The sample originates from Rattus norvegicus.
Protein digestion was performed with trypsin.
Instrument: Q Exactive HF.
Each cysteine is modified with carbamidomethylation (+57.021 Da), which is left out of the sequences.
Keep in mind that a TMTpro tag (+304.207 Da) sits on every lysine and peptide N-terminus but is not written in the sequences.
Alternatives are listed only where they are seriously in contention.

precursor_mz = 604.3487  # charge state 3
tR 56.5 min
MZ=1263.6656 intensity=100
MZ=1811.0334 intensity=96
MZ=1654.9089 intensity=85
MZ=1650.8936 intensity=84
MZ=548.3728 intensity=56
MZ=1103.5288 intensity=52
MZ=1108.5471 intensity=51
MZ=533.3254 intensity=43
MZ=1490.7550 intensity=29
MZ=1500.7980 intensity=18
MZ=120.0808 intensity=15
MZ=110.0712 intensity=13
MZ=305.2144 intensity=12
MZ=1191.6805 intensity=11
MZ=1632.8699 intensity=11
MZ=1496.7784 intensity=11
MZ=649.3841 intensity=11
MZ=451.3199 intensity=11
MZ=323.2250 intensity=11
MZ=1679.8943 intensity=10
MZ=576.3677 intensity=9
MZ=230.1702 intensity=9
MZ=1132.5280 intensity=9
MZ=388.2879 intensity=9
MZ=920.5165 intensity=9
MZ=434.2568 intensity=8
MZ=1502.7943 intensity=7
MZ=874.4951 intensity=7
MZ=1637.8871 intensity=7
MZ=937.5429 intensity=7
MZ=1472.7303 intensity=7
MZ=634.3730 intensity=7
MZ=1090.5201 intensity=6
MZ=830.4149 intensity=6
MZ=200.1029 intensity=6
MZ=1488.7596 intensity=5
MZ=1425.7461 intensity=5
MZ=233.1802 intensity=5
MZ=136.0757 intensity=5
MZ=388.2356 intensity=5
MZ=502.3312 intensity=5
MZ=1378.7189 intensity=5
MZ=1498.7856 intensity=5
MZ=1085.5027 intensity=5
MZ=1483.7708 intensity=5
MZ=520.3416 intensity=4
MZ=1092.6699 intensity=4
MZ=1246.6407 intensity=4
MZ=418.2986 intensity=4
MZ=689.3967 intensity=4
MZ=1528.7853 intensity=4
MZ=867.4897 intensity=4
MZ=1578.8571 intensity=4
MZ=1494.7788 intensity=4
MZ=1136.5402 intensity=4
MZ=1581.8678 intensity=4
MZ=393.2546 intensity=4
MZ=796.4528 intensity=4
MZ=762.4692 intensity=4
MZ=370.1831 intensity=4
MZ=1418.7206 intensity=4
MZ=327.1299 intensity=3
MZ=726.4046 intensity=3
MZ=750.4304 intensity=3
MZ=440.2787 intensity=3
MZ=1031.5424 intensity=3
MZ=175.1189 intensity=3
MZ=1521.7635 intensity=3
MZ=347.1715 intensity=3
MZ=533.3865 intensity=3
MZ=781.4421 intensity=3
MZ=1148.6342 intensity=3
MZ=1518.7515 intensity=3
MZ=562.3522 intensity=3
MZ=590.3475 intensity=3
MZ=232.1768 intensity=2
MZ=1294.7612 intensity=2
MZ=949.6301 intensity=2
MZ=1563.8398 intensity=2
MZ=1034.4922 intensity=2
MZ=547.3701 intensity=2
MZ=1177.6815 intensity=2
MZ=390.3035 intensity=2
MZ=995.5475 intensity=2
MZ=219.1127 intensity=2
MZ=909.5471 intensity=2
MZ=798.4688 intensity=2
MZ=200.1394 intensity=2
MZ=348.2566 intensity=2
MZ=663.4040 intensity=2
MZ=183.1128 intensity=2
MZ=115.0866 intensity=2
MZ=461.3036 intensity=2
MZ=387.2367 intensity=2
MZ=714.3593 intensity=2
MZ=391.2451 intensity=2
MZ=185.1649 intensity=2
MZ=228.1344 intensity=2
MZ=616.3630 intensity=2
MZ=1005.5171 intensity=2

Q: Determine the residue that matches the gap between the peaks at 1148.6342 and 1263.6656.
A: The gap comes to 115.0314. The residue that fits is aspartate (D), residue mass 115.0269.

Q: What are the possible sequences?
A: EISFRPNDPK
Probability correct: 0.99

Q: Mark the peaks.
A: imm. F at 120.0808; cleaved tag at 305.2144; internal PND at 327.1299; b_1 at 434.2568; y_1 at 451.3199; y_2 at 548.3728; b_3-H2O at 616.3630; b_3 at 634.3730; y_3 at 663.4040; y_9^2 at 689.3967; b_4 at 781.4421; y_5 at 874.4951; a_5 at 909.5471; b_5-NH3 at 920.5165; b_5 at 937.5429; b_7 at 1148.6342; b_8-NH3 at 1246.6407; b_8 at 1263.6656; parent at 1811.0334

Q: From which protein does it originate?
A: Sodium/potassium-transporting ATPase subunit beta-1 (Atp1b1, P07340), residues 87 to 96.

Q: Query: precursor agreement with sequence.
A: The theoretical m/z is 604.3484, which gives an error of +0.5 ppm.

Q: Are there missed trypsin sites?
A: It has none.

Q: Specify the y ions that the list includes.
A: y1, y2, y3, y5 and y9.